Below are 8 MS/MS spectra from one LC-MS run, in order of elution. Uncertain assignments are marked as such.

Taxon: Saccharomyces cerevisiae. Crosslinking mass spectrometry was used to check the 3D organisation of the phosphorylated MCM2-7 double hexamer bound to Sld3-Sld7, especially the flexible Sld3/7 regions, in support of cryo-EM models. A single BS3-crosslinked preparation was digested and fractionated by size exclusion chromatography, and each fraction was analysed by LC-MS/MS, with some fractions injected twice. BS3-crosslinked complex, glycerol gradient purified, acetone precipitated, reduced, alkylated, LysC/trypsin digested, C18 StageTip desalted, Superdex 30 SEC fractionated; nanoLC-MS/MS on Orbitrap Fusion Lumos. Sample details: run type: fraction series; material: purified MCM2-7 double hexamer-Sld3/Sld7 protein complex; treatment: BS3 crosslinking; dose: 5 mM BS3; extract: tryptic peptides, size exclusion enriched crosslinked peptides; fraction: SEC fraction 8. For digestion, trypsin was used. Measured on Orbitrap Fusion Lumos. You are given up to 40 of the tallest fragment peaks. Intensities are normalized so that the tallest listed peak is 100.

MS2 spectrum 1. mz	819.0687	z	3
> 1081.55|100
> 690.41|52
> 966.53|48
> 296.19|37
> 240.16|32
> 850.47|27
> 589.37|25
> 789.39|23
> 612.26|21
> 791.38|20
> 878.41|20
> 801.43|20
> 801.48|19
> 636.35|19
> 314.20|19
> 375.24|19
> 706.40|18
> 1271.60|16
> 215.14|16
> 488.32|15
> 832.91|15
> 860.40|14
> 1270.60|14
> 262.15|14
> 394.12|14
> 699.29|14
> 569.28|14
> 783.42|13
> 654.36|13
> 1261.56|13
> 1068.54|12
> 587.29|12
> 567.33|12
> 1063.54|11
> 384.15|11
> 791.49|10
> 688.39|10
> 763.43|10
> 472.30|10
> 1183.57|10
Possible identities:
* EIMNVLK[+42.0106]DQASDSMSFNELIK selected as M+1 | 0.90
Cleavages seen: 6 of 20
Annotated peaks:
> 1081.55|100 [?]
> 690.41|52 [?]
> 966.53|48 [?]
> 296.19|37 [?]
> 240.16|32 [?]
> 850.47|27 [y7]
> 589.37|25 [?]
> 789.39|23 [?]
> 612.26|21 [?]
> 791.38|20 [?]
> 878.41|20 [?]
> 801.43|20 [?]
> 801.48|19 [?]
> 636.35|19 [?]
> 314.20|19 [?]
> 375.24|19 [?]
> 706.40|18 [?]
> 1271.60|16 [y11 13C]
> 215.14|16 [a2]
> 488.32|15 [?]
> 832.91|15 [?]
> 860.40|14 [?]
> 1270.60|14 [y11]
> 262.15|14 [?]
> 394.12|14 [?]
> 699.29|14 [?]
> 569.28|14 [b5-H2O]
> 783.42|13 [?]
> 654.36|13 [?]
> 1261.56|13 [?]
> 1068.54|12 [y9]
> 587.29|12 [b5]
> 567.33|12 [?]
> 1063.54|11 [?]
> 384.15|11 [?]
> 791.49|10 [?]
> 688.39|10 [?]
> 763.43|10 [y6]
> 472.30|10 [?]
> 1183.57|10 [y10]

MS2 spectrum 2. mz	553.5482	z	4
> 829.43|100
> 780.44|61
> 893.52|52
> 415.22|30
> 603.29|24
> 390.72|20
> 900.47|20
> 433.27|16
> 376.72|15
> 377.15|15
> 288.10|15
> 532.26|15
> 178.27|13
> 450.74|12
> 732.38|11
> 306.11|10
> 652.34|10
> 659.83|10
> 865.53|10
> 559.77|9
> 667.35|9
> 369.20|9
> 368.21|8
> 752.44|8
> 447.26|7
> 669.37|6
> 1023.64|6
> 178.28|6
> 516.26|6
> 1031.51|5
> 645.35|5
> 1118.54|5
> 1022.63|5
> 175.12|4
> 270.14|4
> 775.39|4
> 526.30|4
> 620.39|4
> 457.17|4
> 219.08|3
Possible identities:
* DRGIID[-18.0106]KIISSMAPSIYGHR | 0.40
* D[-18.0106]RGIIDKIISSMAPSIYGHR | 0.40
Annotated peaks (first sequence):
> 829.43|100 [y7]
> 780.44|61 [b7]
> 893.52|52 [b8]
> 415.22|30 [y7²⁺]
> 603.29|24 [y11²⁺]
> 390.72|20 [b7²⁺]
> 900.47|20 [y8]
> 433.27|16 [?]
> 376.72|15 [?]
> 377.15|15 [internal SSMA]
> 288.10|15 [internal SSM-H2O]
> 532.26|15 [y4]
> 178.27|13 [?]
> 450.74|12 [y8²⁺]
> 732.38|11 [y6]
> 306.11|10 [internal SSM]
> 652.34|10 [b6]
> 659.83|10 [y12²⁺]
> 865.53|10 [a8]
> 559.77|9 [y10²⁺]
> 667.35|9 [?]
> 369.20|9 [y3]
> 368.21|8 [?]
> 752.44|8 [a7]
> 447.26|7 [b8²⁺]
> 669.37|6 [?]
> 1023.64|6 [?]
> 178.28|6 [?]
> 516.26|6 [y9²⁺]
> 1031.51|5 [y9]
> 645.35|5 [y5]
> 1118.54|5 [y10]
> 1022.63|5 [?]
> 175.12|4 [y1]
> 270.14|4 [?]
> 775.39|4 [?]
> 526.30|4 [?]
> 620.39|4 [?]
> 457.17|4 [?]
> 219.08|3 [internal SM]

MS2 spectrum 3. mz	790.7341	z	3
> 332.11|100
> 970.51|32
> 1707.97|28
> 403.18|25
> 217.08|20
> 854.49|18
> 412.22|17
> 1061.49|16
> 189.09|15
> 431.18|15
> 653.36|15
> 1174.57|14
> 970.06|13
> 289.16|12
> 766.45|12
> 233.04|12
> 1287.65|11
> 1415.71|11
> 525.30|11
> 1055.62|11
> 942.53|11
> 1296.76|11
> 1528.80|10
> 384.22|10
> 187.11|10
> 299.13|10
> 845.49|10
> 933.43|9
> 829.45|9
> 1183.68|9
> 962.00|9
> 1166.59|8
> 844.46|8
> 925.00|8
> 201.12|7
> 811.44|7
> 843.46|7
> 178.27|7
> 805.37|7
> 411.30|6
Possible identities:
* DIFDILSQ[+0.9840]SLAPSIYGHDHIK | 0.45
* DTVDPVQDEMLARFVVGSHVR | 0.15
* DIFDILSQSLAPSIYGHDHIK selected as M+1 | 0.05
Annotated peaks (first sequence):
> 332.11|100 [?]
> 970.51|32 [?]
> 1707.97|28 [?]
> 403.18|25 [?]
> 217.08|20 [?]
> 854.49|18 [?]
> 412.22|17 [?]
> 1061.49|16 [?]
> 189.09|15 [?]
> 431.18|15 [?]
> 653.36|15 [?]
> 1174.57|14 [?]
> 970.06|13 [?]
> 289.16|12 [?]
> 766.45|12 [?]
> 233.04|12 [?]
> 1287.65|11 [?]
> 1415.71|11 [?]
> 525.30|11 [?]
> 1055.62|11 [?]
> 942.53|11 [?]
> 1296.76|11 [?]
> 1528.80|10 [?]
> 384.22|10 [?]
> 187.11|10 [?]
> 299.13|10 [?]
> 845.49|10 [?]
> 933.43|9 [?]
> 829.45|9 [?]
> 1183.68|9 [?]
> 962.00|9 [?]
> 1166.59|8 [y10]
> 844.46|8 [?]
> 925.00|8 [?]
> 201.12|7 [a2]
> 811.44|7 [?]
> 843.46|7 [?]
> 178.27|7 [?]
> 805.37|7 [?]
> 411.30|6 [?]

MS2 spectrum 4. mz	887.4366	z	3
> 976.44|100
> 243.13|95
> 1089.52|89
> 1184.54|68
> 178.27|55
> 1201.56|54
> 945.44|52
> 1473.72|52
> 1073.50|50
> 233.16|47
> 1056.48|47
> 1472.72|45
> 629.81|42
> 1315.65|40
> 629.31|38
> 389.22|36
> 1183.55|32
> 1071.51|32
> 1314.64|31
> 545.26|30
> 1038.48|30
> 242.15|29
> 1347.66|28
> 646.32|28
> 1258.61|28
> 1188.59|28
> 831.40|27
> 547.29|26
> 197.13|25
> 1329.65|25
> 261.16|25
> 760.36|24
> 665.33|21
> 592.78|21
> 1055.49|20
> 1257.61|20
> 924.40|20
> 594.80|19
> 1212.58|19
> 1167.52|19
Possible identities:
* FLQGTQADDLVSAIQQNANHFTEL | 0.99
Error: +0.1 ppm | Cleavages seen: 13 of 23
Annotated peaks:
> 976.44|100 [b9]
> 243.13|95 [y2-H2O]
> 1089.52|89 [b10]
> 1184.54|68 [y10-NH3]
> 178.27|55 [?]
> 1201.56|54 [y10]
> 945.44|52 [y8]
> 1473.72|52 [y13 13C]
> 1073.50|50 [y9]
> 233.16|47 [a2]
> 1056.48|47 [y9-NH3]
> 1472.72|45 [y13]
> 629.81|42 [?]
> 1315.65|40 [y11 13C]
> 629.31|38 [?]
> 389.22|36 [b3]
> 1183.55|32 [y10-H2O]
> 1071.51|32 [b10-H2O]
> 1314.64|31 [y11]
> 545.26|30 [?]
> 1038.48|30 [?]
> 242.15|29 [internal LQ]
> 1347.66|28 [?]
> 646.32|28 [y5]
> 1258.61|28 [b12-H2O 13C]
> 1188.59|28 [b11]
> 831.40|27 [y7]
> 547.29|26 [b5]
> 197.13|25 [?]
> 1329.65|25 [?]
> 261.16|25 [b2]
> 760.36|24 [y6]
> 665.33|21 [?]
> 592.78|21 [?]
> 1055.49|20 [y9-H2O]
> 1257.61|20 [b12-H2O]
> 924.40|20 [?]
> 594.80|19 [?]
> 1212.58|19 [?]
> 1167.52|19 [?]

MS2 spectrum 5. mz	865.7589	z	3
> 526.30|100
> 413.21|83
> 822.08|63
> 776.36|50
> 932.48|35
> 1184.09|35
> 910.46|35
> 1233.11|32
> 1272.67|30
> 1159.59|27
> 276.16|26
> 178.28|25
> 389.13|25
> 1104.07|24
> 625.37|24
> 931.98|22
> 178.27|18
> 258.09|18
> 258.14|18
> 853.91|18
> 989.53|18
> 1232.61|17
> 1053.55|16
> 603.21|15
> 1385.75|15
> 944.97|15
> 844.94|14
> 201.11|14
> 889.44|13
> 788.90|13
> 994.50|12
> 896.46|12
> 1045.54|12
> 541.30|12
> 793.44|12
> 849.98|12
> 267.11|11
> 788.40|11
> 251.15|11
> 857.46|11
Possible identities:
* MPC[+57.0215]TEDYLSLILNRLC[+47.9847]VLHEK | 0.90
Error: +0.2 ppm | Cleavages seen: 16 of 20
Annotated peaks:
> 526.30|100 [y4]
> 413.21|83 [y3]
> 822.08|63 [y20³⁺]
> 776.36|50 [y6]
> 932.48|35 [?]
> 1184.09|35 [y19²⁺]
> 910.46|35 [b15²⁺]
> 1233.11|32 [y20²⁺ 13C]
> 1272.67|30 [y10]
> 1159.59|27 [y9]
> 276.16|26 [y2]
> 178.28|25 [?]
> 389.13|25 [b3]
> 1104.07|24 [y18²⁺]
> 625.37|24 [y5]
> 931.98|22 [?]
> 178.27|18 [?]
> 258.09|18 [internal PC[+57.0215]]
> 258.14|18 [y2-H2O]
> 853.91|18 [b14²⁺]
> 989.53|18 [?]
> 1232.61|17 [y20²⁺]
> 1053.55|16 [y17²⁺]
> 603.21|15 [internal PC[+57.0215]TED]
> 1385.75|15 [y11]
> 944.97|15 [?]
> 844.94|14 [?]
> 201.11|14 [a2]
> 889.44|13 [y7]
> 788.90|13 [?]
> 994.50|12 [?]
> 896.46|12 [?]
> 1045.54|12 [y8]
> 541.30|12 [?]
> 793.44|12 [y13²⁺]
> 849.98|12 [y14²⁺]
> 267.11|11 [internal HE]
> 788.40|11 [?]
> 251.15|11 [internal LH]
> 857.46|11 [?]

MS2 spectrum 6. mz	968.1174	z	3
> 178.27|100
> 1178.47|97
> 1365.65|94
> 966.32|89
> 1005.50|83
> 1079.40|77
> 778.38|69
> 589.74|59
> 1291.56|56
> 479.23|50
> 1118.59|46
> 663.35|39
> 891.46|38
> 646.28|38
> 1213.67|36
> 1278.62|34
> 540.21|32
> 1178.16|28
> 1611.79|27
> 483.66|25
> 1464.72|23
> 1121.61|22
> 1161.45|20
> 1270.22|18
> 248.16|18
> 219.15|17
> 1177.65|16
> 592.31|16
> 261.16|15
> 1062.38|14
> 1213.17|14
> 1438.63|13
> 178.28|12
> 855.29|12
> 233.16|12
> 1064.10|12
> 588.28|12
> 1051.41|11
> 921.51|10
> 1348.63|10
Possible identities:
* NSSSHSSC[+47.9847]QLVIFVSC[+57.0215]LNIDALC[+57.0215]ATK | 0.75
Annotated peaks:
> 178.27|100 [?]
> 1178.47|97 [b11]
> 1365.65|94 [y12]
> 966.32|89 [b9]
> 1005.50|83 [y9]
> 1079.40|77 [b10]
> 778.38|69 [y7]
> 589.74|59 [b11²⁺]
> 1291.56|56 [b12]
> 479.23|50 [y4]
> 1118.59|46 [y10]
> 663.35|39 [y6]
> 891.46|38 [y8]
> 646.28|38 [b12²⁺]
> 1213.67|36 [?]
> 1278.62|34 [y11]
> 540.21|32 [b10²⁺]
> 1178.16|28 [?]
> 1611.79|27 [y14]
> 483.66|25 [b9²⁺]
> 1464.72|23 [y13]
> 1121.61|22 [?]
> 1161.45|20 [b11-NH3]
> 1270.22|18 [?]
> 248.16|18 [y2]
> 219.15|17 [?]
> 1177.65|16 [?]
> 592.31|16 [y5]
> 261.16|15 [internal IF]
> 1062.38|14 [b10-NH3]
> 1213.17|14 [?]
> 1438.63|13 [b13]
> 178.28|12 [?]
> 855.29|12 [?]
> 233.16|12 [internal IF-CO]
> 1064.10|12 [?]
> 588.28|12 [?]
> 1051.41|11 [a10]
> 921.51|10 [?]
> 1348.63|10 [y12-NH3]

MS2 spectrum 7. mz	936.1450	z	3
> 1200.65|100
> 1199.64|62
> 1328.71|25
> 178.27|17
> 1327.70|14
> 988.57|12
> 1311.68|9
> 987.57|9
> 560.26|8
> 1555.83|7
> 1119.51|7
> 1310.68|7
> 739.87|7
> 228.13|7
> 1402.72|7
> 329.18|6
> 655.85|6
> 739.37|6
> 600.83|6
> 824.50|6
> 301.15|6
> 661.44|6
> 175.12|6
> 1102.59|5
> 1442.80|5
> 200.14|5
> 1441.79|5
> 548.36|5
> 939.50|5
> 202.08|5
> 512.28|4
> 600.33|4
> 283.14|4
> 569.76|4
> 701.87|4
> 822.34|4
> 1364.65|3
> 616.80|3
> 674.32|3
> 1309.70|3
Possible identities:
* NSVKT[+79.9663]PDTLTLNIQPDYYLFLLR selected as M+2 | 0.55
* NSVKT[+79.9663]PDTLTLNIQ[+0.9840]PDYYLFLLR selected as M+1 | 0.20
* NSVKT[+79.9663]PDTLTLN[+0.9840]IQPDYYLFLLR selected as M+1 | 0.15
Annotated peaks (first sequence):
> 1200.65|100 [y9 13C]
> 1199.64|62 [y9]
> 1328.71|25 [y10 13C]
> 178.27|17 [?]
> 1327.70|14 [y10]
> 988.57|12 [y7 13C]
> 1311.68|9 [y10-NH3 13C]
> 987.57|9 [y7]
> 560.26|8 [b10-H2O²⁺]
> 1555.83|7 [?]
> 1119.51|7 [b10-H2O]
> 1310.68|7 [y10-NH3]
> 739.87|7 [b13²⁺ 13C]
> 228.13|7 [internal LN]
> 1402.72|7 [precursor²⁺]
> 329.18|6 [internal TLN]
> 655.85|6 [?]
> 739.37|6 [b13²⁺]
> 600.83|6 [y9²⁺ 13C]
> 824.50|6 [y6]
> 301.15|6 [b3]
> 661.44|6 [y5]
> 175.12|6 [y1]
> 1102.59|5 [y8]
> 1442.80|5 [?]
> 200.14|5 [internal LN-CO]
> 1441.79|5 [?]
> 548.36|5 [y4]
> 939.50|5 [?]
> 202.08|5 [b2]
> 512.28|4 [b5-H3PO4]
> 600.33|4 [y9²⁺]
> 283.14|4 [b3-H2O]
> 569.76|4 [?]
> 701.87|4 [?]
> 822.34|4 [b7]
> 1364.65|3 [b12]
> 616.80|3 [b11-H2O²⁺]
> 674.32|3 [b12-NH3²⁺]
> 1309.70|3 [y10-H2O]

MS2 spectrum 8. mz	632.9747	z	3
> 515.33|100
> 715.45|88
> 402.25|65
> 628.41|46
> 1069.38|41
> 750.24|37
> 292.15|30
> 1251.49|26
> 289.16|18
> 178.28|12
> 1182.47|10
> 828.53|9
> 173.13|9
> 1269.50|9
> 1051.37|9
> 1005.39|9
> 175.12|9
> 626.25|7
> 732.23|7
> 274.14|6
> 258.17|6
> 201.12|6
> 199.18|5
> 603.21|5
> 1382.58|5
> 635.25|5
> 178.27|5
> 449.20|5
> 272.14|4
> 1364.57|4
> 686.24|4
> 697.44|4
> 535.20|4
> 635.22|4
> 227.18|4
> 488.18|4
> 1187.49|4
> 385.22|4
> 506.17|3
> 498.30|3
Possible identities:
* RM[+15.9949]PC[+57.0215]TEDYLSLILNR | 0.90
Error: -11.1 ppm | Cleavages seen: 7 of 14
Annotated peaks:
> 515.33|100 [y4]
> 715.45|88 [y6]
> 402.25|65 [y3]
> 628.41|46 [y5]
> 1069.38|41 [?]
> 750.24|37 [?]
> 292.15|30 [?]
> 1251.49|26 [?]
> 289.16|18 [y2]
> 178.28|12 [?]
> 1182.47|10 [?]
> 828.53|9 [y7]
> 173.13|9 [internal LS-CO]
> 1269.50|9 [?]
> 1051.37|9 [?]
> 1005.39|9 [?]
> 175.12|9 [y1]
> 626.25|7 [?]
> 732.23|7 [?]
> 274.14|6 [?]
> 258.17|6 [y4²⁺]
> 201.12|6 [internal LS]
> 199.18|5 [internal LI-CO]
> 603.21|5 [internal PC[+57.0215]TED]
> 1382.58|5 [?]
> 635.25|5 [?]
> 178.27|5 [?]
> 449.20|5 [?]
> 272.14|4 [y2-NH3]
> 1364.57|4 [?]
> 686.24|4 [?]
> 697.44|4 [y6-H2O]
> 535.20|4 [?]
> 635.22|4 [?]
> 227.18|4 [internal LI]
> 488.18|4 [internal PC[+57.0215]TE]
> 1187.49|4 [?]
> 385.22|4 [y3-NH3]
> 506.17|3 [internal M[+15.9949]PC[+57.0215]T]
> 498.30|3 [y4-NH3]